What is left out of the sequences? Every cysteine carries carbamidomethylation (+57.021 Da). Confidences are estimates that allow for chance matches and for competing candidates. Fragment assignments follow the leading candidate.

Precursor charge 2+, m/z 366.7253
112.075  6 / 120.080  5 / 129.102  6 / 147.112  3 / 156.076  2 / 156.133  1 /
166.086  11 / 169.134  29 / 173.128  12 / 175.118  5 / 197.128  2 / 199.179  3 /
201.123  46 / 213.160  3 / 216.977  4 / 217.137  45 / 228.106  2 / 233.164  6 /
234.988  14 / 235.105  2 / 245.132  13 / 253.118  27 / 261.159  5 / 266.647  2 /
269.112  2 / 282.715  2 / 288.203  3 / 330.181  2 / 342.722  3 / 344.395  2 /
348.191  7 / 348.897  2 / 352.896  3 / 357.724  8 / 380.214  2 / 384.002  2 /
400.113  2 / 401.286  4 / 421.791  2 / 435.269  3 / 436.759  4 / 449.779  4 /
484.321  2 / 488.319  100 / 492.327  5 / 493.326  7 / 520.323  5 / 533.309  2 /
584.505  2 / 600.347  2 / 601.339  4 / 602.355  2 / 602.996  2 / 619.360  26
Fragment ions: y1 175.12; y2 288.20; y3 401.29; y4 488.32; y5 619.36; b2 245.13; a2 217.14; prec-H2O++ 357.72; internal SI-CO 173.13; internal SI 201.12
Interpretation: LMSILR 98%
Mods: none
Precursor neutral mass: 731.436 Da
Order not shown by the fragments: none

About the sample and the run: The sample: run type: standard. Frag. method: HCD. These are synthetic peptides, not a digest.